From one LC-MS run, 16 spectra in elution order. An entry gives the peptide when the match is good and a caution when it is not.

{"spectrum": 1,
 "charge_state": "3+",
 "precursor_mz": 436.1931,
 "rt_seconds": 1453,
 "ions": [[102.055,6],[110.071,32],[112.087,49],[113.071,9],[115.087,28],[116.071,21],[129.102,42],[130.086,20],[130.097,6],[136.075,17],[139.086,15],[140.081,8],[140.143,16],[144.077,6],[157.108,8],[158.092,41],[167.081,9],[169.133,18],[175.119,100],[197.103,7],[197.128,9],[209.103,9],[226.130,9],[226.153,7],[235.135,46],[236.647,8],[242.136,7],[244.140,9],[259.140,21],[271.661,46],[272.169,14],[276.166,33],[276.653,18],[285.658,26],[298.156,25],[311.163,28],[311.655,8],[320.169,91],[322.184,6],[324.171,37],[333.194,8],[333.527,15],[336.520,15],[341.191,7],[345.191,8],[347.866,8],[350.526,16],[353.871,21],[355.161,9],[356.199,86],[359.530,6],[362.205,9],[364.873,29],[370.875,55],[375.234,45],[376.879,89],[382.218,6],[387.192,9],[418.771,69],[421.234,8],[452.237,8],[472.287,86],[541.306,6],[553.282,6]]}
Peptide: SRS(ph)RTS(ph)PVTR
Estimated probability: 60%
Alternative assignments: SRSRT(ph)S(ph)PVTR - 25%; S(ph)RSRTS(ph)PVTR - 15%
Fragment ions (first sequence): 112.087: imm(R-NH3); 157.108: y1-H2O; 158.092: y1-NH3; 175.119: y1; 226.130: b2-H2O; 235.135: b4-H3PO4²⁺; 236.647: y4²⁺; 244.140: b2; 259.140: y2-NH3; 276.166: y2; 285.658: b5-H3PO4²⁺; 375.234: y3; 472.287: y4; 541.306: y5-H3PO4

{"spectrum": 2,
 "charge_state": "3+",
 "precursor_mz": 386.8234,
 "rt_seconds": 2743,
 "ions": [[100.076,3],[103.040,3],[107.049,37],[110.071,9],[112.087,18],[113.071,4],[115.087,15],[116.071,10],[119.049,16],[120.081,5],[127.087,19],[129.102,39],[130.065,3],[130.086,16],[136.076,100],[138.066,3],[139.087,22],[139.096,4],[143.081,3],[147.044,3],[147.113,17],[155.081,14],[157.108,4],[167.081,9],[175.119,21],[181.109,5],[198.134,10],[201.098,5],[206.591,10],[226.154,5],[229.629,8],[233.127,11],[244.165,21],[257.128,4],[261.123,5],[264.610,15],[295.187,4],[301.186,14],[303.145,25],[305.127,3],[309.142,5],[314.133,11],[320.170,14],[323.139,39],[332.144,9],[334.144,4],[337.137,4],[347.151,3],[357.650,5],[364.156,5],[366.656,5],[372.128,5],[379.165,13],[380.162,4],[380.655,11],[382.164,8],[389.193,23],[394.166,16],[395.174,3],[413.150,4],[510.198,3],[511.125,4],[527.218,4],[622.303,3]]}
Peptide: RY(ph)NINY(ph)R
Estimated probability: 40%
Alternative assignments: RS(ph)TTDC(cam)GGPK - 5%
Fragment ions (first sequence): 112.087: imm(R-NH3); 136.076: imm(Y); 157.108: y1-H2O; 175.119: y1; 305.127: b4-H2O²⁺; 314.133: b4²⁺; 323.139: y4²⁺; 380.162: y5²⁺

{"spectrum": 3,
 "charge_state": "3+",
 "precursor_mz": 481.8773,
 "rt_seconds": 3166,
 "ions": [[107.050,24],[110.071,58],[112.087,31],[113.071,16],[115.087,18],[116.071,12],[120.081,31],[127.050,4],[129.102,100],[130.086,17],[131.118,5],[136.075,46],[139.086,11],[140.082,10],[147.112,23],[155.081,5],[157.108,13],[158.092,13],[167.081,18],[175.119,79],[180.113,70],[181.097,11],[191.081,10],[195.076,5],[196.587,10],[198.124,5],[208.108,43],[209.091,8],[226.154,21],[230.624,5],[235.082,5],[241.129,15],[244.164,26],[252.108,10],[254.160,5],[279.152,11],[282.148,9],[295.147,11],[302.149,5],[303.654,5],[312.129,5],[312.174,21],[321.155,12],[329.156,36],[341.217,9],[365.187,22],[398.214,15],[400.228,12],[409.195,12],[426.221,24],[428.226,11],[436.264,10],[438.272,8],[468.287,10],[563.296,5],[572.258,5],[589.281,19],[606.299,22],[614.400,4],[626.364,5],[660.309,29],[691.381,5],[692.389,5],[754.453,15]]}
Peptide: GDRVYS(ph)PYNHR
Estimated probability: 99%
Alternative assignments: n/a
Fragment ions: 110.071: imm(H); 112.087: imm(R-NH3); 136.075: imm(Y); 157.108: y1-H2O; 158.092: y1-NH3; 175.119: y1; 295.147: y4²⁺; 312.129: b3-NH3; 312.174: y2; 329.156: b3; 400.228: a4; 409.195: y3-NH3; 426.221: y3; 428.226: b4; 572.258: y4-NH3; 589.281: y4; 660.309: b6-H3PO4

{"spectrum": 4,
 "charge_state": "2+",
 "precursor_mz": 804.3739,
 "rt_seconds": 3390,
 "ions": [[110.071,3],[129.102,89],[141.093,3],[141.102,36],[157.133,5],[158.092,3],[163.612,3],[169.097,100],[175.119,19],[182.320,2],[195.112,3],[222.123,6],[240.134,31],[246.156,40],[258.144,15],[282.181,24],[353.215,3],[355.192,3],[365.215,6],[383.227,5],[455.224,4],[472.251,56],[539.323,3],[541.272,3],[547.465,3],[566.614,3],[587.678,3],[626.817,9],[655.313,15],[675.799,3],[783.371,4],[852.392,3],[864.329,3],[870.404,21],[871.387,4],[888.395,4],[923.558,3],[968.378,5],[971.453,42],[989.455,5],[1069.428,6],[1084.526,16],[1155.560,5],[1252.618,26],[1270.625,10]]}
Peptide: KEPAITSQNS(ph)PEAR
Estimated probability: 99%
Alternative assignments: n/a
Fragment ions: 141.102: PA-CO internal; 158.092: y1-NH3; 169.097: PA internal; 175.119: y1; 240.134: b2-H2O; 246.156: y2; 258.144: b2; 282.181: PAI internal; 355.192: b3; 383.227: PAIT internal; 455.224: y4-NH3; 472.251: y4; 539.323: b5; 541.272: y5-H3PO4; 626.817: y12-H3PO4²⁺; 655.313: y6-H3PO4; 675.799: y12²⁺; 783.371: y7-H3PO4; 864.329: y7-NH3; 870.404: y8-H3PO4; 968.378: y8; 971.453: y9-H3PO4; 1069.428: y9; 1084.526: y10-H3PO4; 1155.560: y11-H3PO4; 1252.618: y12-H3PO4

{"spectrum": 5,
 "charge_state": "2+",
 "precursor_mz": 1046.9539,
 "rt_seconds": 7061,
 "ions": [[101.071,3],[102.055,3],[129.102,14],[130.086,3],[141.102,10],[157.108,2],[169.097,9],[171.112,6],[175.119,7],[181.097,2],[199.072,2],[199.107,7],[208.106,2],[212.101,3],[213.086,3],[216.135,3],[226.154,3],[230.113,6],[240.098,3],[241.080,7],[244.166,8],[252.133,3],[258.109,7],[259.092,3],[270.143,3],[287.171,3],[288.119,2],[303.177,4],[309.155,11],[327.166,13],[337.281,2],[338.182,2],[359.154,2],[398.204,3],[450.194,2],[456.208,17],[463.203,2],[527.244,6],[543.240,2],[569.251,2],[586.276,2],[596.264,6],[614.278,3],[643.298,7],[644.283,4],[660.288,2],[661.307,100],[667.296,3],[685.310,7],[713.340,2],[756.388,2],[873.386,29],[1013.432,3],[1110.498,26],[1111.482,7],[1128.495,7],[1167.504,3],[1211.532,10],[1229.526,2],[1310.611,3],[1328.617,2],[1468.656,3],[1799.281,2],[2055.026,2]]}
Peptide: APTQESAVT(ph)PGTPDPTC(cam)AGR
Estimated probability: 90%
Alternative assignments: APTQESAVTPGT(ph)PDPTC(cam)AGR - 10%
Fragment ions (first sequence): 101.071: imm(Q); 102.055: imm(E); 141.102: a2; 157.108: y1-H2O; 169.097: b2; 171.112: AV internal; 175.119: y1; 181.097: PT-H2O internal; 199.107: PT internal; 212.101: TQ-H2O internal; 213.086: PD internal; 230.113: TQ internal; 240.098: QE-H2O internal; 252.133: b3-H2O; 258.109: QE internal; 270.143: b3; 288.119: ESA internal; 303.177: y3; 309.155: PTQ-H2O internal; 327.166: PTQ internal; 359.154: TQE internal; 398.204: b4; 456.208: PTQE internal; 463.203: y4; 527.244: b5; 543.240: PTQES internal; 596.264: b6-H2O; 614.278: b6; 643.298: y6-H2O; 644.283: y6-NH3; 661.307: y6; 667.296: b7-H2O; 685.310: b7; 873.386: y8; 1013.432: y10-H2O; 1110.498: y11-H2O; 1111.482: y11-NH3; 1128.495: y11; 1211.532: y12-H3PO4; 1310.611: y13-H3PO4

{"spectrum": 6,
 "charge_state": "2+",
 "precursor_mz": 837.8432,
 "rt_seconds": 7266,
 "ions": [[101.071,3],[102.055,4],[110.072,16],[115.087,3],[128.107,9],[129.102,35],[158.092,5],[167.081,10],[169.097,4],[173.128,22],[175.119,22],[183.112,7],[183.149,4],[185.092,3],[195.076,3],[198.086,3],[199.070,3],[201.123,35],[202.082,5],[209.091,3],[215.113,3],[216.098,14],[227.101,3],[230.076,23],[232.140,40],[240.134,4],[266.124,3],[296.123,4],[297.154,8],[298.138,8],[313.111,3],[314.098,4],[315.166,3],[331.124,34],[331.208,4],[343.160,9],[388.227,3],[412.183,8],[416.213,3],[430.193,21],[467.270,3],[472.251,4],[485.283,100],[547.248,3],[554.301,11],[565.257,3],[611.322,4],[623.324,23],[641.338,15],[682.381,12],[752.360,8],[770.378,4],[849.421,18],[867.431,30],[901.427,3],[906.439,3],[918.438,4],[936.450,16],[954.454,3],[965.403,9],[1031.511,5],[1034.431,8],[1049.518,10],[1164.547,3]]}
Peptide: VTNDIS(ph)PESS(ph)PGVGR
Estimated probability: 98%
Alternative assignments: n/a
Fragment ions: 102.055: imm(E); 158.092: y1-NH3; 173.128: a2; 175.119: y1; 183.112: b2-H2O; 198.086: TN-H2O internal; 201.123: b2; 202.082: ND-CO internal; 209.091: PE-H2O internal; 215.113: y2-NH3; 216.098: TN internal; 227.101: PE internal; 230.076: ND internal; 232.140: y2; 297.154: b3-H2O; 298.138: b3-NH3; 313.111: TND-H2O internal; 315.166: b3; 331.124: TND internal; 331.208: y3; 343.160: NDI internal; 388.227: y4; 412.183: b4-H2O; 430.193: b4; 485.283: y5; 554.301: y6-H3PO4; 641.338: y7-H3PO4; 770.378: y8-H3PO4; 867.431: y9-H3PO4; 965.403: y9; 1034.431: y10-H3PO4

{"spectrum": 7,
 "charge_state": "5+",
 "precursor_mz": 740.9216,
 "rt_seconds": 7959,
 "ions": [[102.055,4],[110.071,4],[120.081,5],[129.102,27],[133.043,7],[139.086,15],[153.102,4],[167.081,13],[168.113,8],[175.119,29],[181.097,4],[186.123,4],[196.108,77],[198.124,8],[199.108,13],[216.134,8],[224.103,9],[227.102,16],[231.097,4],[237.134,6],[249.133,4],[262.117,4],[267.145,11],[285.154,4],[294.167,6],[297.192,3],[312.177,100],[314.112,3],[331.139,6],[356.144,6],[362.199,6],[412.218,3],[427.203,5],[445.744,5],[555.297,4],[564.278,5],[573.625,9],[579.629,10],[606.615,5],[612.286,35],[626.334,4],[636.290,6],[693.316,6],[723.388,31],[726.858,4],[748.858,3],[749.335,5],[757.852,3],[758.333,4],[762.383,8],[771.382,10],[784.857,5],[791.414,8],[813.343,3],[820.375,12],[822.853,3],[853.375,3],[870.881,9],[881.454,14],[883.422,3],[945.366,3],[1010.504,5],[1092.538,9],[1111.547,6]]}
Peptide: KSSFNVS(ph)DVARPEAAGS(ph)PPEEGGC(cam)TEGTPAKDHR
Estimated probability: 85%
Alternative assignments: KSS(ph)FNVSDVARPEAAGS(ph)PPEEGGC(cam)TEGTPAKDHR - 10%
Fragment ions (first sequence): 102.055: imm(E); 110.071: imm(H); 120.081: imm(F); 133.043: imm(C(cam)); 175.119: y1; 198.124: b2-H2O; 199.108: b2-NH3; 216.134: b2; 227.102: PE internal; 231.097: TE internal; 262.117: FN internal; 285.154: b3-H2O; 294.167: y2-H2O; 297.192: PAK internal; 312.177: y2; 356.144: PEE internal; 362.199: y6²⁺; 412.218: PAKD internal; 427.203: y3; 555.297: y4; 564.278: b5; 626.334: y5; 636.290: b11²⁺; 693.316: y13²⁺; 723.388: y6; 749.335: b13²⁺; 771.382: b15-H3PO4²⁺; 784.857: b14²⁺; 813.343: y15-H2O²⁺; 820.375: b15²⁺; 870.881: y16²⁺; 881.454: y8; 945.366: b8; 1010.504: y9; 1111.547: y10

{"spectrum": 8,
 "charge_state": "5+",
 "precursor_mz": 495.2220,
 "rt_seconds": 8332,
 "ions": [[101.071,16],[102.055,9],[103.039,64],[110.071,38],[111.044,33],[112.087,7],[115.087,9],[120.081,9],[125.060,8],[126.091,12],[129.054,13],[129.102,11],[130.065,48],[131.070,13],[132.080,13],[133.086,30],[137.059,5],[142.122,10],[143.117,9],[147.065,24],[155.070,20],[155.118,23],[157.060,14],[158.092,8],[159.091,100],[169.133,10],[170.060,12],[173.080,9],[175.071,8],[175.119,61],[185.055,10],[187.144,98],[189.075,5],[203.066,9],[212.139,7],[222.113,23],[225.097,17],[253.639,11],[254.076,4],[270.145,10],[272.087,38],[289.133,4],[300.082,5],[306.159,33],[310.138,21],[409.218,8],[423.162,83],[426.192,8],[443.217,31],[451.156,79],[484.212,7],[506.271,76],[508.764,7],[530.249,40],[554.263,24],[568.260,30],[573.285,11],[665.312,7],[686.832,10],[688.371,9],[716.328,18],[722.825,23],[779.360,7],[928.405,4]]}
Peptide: TLDS(ph)DEERPRPAPPDWSHMR
Estimated probability: 60%
Alternative assignments: T(ph)LDSDEERPRPAPPDWSHMR - 30%
Fragment ions (first sequence): 102.055: imm(E); 110.071: imm(H); 112.087: imm(R-NH3); 158.092: y1-NH3; 159.091: imm(W); 175.119: y1; 187.144: a2; 222.113: y3²⁺; 289.133: y2-NH3; 306.159: y2; 310.138: y7³⁺; 426.192: y3-NH3; 443.217: y3; 530.249: y4; 716.328: y5; 928.405: y7

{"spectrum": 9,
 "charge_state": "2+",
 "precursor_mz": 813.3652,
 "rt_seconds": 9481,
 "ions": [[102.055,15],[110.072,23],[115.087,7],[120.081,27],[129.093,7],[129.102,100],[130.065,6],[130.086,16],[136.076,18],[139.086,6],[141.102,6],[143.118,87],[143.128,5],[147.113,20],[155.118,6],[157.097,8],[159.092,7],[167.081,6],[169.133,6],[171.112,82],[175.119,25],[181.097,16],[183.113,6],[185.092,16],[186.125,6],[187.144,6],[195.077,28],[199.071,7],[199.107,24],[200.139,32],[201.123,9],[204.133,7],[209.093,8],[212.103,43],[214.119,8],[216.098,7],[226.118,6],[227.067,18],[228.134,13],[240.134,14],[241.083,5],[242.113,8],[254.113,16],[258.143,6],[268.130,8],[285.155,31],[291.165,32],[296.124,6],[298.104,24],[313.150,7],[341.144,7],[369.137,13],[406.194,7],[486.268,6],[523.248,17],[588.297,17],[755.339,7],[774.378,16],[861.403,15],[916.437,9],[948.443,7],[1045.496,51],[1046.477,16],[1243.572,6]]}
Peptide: AVNPTPSSWS(ph)LDSGK
Estimated probability: 98%
Alternative assignments: n/a
Fragment ions: 129.102: y1-H2O; 130.086: y1-NH3; 143.118: a2; 147.113: y1; 159.092: imm(W); 171.112: b2; 186.125: y2-H2O; 204.133: y2; 268.130: b3-NH3; 285.155: b3; 291.165: y3; 313.150: NPT internal; 406.194: y4; 523.248: y10-H3PO4²⁺; 588.297: y6-H3PO4; 774.378: y7-H3PO4; 861.403: y8-H3PO4; 948.443: y9-H3PO4; 1045.496: y10-H3PO4

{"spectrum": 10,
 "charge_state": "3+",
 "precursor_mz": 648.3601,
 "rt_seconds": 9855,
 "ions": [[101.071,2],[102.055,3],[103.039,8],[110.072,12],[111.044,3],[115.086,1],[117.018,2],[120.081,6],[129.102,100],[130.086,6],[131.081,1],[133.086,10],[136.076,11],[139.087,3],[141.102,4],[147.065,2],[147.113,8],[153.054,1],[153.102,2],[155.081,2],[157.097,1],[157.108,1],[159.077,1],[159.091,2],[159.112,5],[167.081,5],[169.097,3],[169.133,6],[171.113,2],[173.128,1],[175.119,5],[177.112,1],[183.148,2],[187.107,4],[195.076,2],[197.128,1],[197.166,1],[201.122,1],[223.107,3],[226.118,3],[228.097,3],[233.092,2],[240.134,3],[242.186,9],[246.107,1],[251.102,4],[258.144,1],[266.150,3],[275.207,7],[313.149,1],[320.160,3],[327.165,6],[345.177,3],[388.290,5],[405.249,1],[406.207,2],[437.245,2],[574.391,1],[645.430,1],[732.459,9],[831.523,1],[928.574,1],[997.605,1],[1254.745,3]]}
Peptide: IKYSVGSLS(ph)PVSASVLKK
Estimated probability: 85%
Alternative assignments: IKYSVGS(ph)LSPVSASVLKK - 5%
Fragment ions (first sequence): 129.102: y1-H2O; 130.086: y1-NH3; 136.076: imm(Y); 147.113: y1; 228.097: SAS-H2O internal; 240.134: GSL-H2O internal; 242.186: b2; 246.107: SAS internal; 258.144: GSL internal; 275.207: y2; 345.177: VSAS internal; 388.290: y3; 405.249: b3; 574.391: y5; 645.430: y6; 732.459: y7; 831.523: y8; 928.574: y9; 997.605: y10-H3PO4; 1254.745: y13-H3PO4

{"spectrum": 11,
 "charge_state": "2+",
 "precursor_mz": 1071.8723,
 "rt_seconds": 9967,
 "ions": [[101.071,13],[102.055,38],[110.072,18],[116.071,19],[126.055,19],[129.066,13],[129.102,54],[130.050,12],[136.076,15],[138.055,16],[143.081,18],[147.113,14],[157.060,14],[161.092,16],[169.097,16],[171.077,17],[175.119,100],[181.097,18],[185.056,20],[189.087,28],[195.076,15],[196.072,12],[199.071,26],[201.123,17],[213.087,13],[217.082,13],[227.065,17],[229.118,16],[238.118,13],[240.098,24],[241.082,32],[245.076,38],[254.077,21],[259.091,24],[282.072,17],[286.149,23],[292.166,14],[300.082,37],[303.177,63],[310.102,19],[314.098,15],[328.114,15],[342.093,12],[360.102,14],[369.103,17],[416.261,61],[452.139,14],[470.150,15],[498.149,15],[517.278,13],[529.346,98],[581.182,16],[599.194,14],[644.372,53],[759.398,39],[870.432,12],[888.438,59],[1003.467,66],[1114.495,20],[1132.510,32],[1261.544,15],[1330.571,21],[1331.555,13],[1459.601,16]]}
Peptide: TSS(ph)DDES(ph)EEDEDDLLQR
Estimated probability: 75%
Alternative assignments: TS(ph)SDDES(ph)EEDEDDLLQR - 20%
Fragment ions (first sequence): 101.071: imm(Q); 102.055: imm(E); 161.092: a2; 171.077: b2-H2O; 175.119: y1; 189.087: b2; 201.123: DL-CO internal; 217.082: DE-CO internal; 227.065: DE-H2O internal; 229.118: DL internal; 241.082: EE-H2O internal; 245.076: DE internal; 259.091: EE internal; 286.149: y2-NH3; 303.177: y2; 342.093: DDE-H2O internal; 360.102: DDE internal; 416.261: y3; 529.346: y4; 644.372: y5; 759.398: y6; 870.432: y7-H2O; 888.438: y7; 1003.467: y8; 1114.495: y9-H2O; 1132.510: y9; 1261.544: y10; 1330.571: y11-H3PO4

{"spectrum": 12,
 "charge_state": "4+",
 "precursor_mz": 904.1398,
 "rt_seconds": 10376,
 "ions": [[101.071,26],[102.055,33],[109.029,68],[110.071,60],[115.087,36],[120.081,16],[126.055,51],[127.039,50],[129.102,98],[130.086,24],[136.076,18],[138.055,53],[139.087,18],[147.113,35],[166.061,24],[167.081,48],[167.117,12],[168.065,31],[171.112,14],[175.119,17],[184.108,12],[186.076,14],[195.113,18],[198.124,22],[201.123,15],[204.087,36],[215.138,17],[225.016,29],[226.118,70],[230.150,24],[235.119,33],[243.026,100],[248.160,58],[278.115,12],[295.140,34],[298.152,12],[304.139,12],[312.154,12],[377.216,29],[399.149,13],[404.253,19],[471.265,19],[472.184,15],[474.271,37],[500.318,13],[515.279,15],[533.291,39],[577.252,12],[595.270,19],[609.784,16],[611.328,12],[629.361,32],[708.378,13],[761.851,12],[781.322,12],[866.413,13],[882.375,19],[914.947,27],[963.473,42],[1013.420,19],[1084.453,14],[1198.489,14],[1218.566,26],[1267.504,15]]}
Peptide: TPQMHGTEMANS(ph)PQPPPLS(ph)PHPC(cam)DVVDEGVTK
Estimated probability: 90%
Alternative assignments: n/a
Fragment ions: 101.071: imm(Q); 102.055: imm(E); 110.071: imm(H); 129.102: y1-H2O; 130.086: y1-NH3; 147.113: y1; 171.112: a2; 230.150: y2-H2O; 248.160: y2; 404.253: y4; 472.184: PC(cam)DV internal; 515.279: y5-H2O; 533.291: y5; 577.252: b5-H2O; 595.270: b5; 609.784: y11²⁺; 866.413: y16-H3PO4²⁺; 882.375: b8; 914.947: y17-H3PO4²⁺; 963.473: y18-H3PO4²⁺; 1013.420: b9; 1084.453: b10; 1198.489: b11; 1218.566: y11; 1267.504: b12-H3PO4

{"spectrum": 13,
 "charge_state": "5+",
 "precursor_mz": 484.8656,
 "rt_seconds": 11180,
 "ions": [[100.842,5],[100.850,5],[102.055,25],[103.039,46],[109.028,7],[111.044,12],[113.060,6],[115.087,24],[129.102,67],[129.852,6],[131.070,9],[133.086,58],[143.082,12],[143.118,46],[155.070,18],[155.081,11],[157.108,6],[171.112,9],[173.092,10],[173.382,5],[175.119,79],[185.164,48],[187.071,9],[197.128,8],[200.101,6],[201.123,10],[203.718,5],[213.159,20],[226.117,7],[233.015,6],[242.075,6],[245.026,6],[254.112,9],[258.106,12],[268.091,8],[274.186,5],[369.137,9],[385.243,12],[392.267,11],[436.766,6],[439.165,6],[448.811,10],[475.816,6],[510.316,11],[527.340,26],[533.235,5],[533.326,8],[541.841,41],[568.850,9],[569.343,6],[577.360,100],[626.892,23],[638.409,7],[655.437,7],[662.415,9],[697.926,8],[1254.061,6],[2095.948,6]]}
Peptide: VLSTS(ph)TDLEAAVADALKKPVRR
Estimated probability: 35%
Alternative assignments: VLS(ph)TSTDLEAAVADALKKPVRR - 30%; VLSTST(ph)DLEAAVADALKKPVRR - 15%; VLST(ph)STDLEAAVADALKKPVRR - 15%
Fragment ions (first sequence): 102.055: imm(E); 115.087: AA-CO internal; 143.082: AA internal; 143.118: AV-CO internal; 157.108: y1-H2O; 171.112: AV internal; 175.119: y1; 185.164: a2; 187.071: AD internal; 197.128: PV internal; 201.123: LS internal; 213.159: b2; 258.106: ADA internal; 385.243: y10³⁺; 392.267: y6²⁺; 448.811: y7²⁺; 475.816: y8-NH3²⁺; 510.316: y4-NH3; 527.340: y4; 533.326: y9-NH3²⁺; 541.841: y9²⁺; 568.850: y10-NH3²⁺; 577.360: y10²⁺; 626.892: y11²⁺; 638.409: y5-NH3; 655.437: y5; 662.415: y12²⁺; 697.926: y13²⁺

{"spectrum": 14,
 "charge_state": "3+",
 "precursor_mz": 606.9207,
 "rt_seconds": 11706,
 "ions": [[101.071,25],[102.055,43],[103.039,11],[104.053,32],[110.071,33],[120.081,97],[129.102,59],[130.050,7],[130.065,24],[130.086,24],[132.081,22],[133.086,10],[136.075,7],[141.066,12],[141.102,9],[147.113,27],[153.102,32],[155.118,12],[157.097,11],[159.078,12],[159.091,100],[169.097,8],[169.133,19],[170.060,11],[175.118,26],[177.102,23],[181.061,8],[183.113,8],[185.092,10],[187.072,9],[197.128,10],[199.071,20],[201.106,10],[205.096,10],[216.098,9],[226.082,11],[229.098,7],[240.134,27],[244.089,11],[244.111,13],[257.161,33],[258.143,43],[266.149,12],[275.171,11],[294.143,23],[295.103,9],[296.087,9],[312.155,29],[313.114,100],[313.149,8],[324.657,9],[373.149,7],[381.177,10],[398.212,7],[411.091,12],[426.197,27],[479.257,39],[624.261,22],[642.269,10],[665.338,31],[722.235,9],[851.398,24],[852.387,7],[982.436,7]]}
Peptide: NES(ph)LESPMGEWGFQK
Estimated probability: 70%
Alternative assignments: NESLES(ph)PMGEWGFQK - 30%
Fragment ions (first sequence): 101.071: imm(Q); 102.055: imm(E); 104.053: imm(M); 120.081: imm(F); 129.102: y1-H2O; 130.086: y1-NH3; 147.113: y1; 157.097: SP-CO internal; 159.091: imm(W); 177.102: GF-CO internal; 185.092: SP internal; 187.072: GE internal; 201.106: PM-CO internal; 205.096: GF internal; 216.098: a2; 226.082: b2-H2O; 229.098: PM internal; 240.134: y4²⁺; 244.089: b2; 257.161: y2-H2O; 258.143: y2-NH3; 275.171: y2; 313.114: b3-H3PO4; 324.657: y5-NH3²⁺; 373.149: GEW internal; 411.091: b3; 426.197: y7²⁺; 479.257: y4; 642.269: b6-H3PO4; 665.338: y5; 722.235: b6-H2O; 851.398: y7; 982.436: y8

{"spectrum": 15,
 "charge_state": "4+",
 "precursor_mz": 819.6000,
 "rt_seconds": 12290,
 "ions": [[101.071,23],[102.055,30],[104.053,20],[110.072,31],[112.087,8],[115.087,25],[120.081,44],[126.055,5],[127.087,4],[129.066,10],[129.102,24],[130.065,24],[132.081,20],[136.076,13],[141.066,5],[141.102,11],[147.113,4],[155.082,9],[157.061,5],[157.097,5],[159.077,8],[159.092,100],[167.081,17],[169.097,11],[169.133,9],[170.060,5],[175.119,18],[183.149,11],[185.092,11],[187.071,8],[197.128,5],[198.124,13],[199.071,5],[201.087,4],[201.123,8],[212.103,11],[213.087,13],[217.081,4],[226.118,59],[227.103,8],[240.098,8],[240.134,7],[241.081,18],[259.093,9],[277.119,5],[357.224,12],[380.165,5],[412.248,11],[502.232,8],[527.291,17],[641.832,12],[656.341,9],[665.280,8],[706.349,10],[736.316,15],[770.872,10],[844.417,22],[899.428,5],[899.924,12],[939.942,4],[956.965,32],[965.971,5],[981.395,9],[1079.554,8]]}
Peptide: ANHGPGMAMNWPQFEEWS(ph)ADLNRTLS(ph)R
Estimated probability: 35%
Alternative assignments: ANHGPGMAMNWPQFEEWSADLNRT(ph)LS(ph)R - 15%; ANHGPGMAMNWPQFEEWS(ph)ADLNRT(ph)LSR - 5%
Fragment ions (first sequence): 101.071: imm(Q); 102.055: imm(E); 104.053: imm(M); 110.072: imm(H); 112.087: imm(R-NH3); 120.081: imm(F); 159.092: imm(W); 175.119: y1; 212.103: GPG internal; 357.224: y3-H3PO4; 380.165: b4; 665.280: b7; 736.316: b8; 981.395: b10

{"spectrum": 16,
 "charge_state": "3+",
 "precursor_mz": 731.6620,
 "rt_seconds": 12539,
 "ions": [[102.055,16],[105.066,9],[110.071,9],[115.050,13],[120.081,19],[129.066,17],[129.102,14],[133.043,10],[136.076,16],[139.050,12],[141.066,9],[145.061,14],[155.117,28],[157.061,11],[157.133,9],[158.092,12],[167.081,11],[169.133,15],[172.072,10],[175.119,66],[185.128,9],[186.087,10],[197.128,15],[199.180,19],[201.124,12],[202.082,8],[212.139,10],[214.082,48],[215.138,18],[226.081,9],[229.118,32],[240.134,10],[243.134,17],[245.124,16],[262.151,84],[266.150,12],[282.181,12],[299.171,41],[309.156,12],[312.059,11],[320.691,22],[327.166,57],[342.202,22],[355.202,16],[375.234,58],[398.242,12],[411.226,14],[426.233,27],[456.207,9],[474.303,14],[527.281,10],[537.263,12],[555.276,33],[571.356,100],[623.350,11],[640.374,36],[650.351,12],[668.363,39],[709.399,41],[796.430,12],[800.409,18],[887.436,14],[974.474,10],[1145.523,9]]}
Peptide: SGS(ph)IVELIAGGGSSC(cam)S(ph)PVLSR
Estimated probability: 85%
Alternative assignments: S(ph)GSIVELIAGGGSSC(cam)S(ph)PVLSR - 10%
Fragment ions (first sequence): 102.055: imm(E); 115.050: GG internal; 129.066: AG internal; 133.043: imm(C(cam)); 145.061: b2; 157.133: IA-CO internal; 158.092: y1-NH3; 169.133: PV-CO internal; 172.072: GGG internal; 175.119: y1; 185.128: IA internal; 186.087: AGG internal; 197.128: PV internal; 201.124: LS internal; 202.082: GGS internal; 214.082: b3-H3PO4; 215.138: EL-CO internal; 229.118: VE internal; 243.134: EL internal; 245.124: y2-NH3; 262.151: y2; 299.171: IAGG internal; 312.059: b3; 320.691: y6-H3PO4²⁺; 327.166: b4-H3PO4; 342.202: IVE internal; 375.234: y3; 426.233: b5-H3PO4; 474.303: y4; 555.276: b6-H3PO4; 571.356: y5; 640.374: y6-H3PO4; 668.363: b7-H3PO4; 800.409: y7-H3PO4; 887.436: y8-H3PO4; 974.474: y9-H3PO4

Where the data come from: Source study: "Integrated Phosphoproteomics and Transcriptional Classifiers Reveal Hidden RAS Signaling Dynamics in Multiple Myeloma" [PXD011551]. The material is from Homo sapiens. Experimental condition: health: multiple myeloma; strain: MM.1S; extract: phosphopeptide enrichment (Fe3+-IMAC). Proteolytic enzyme: trypsin. Fragment spectra were generated by HCD and measured on Q Exactive Plus.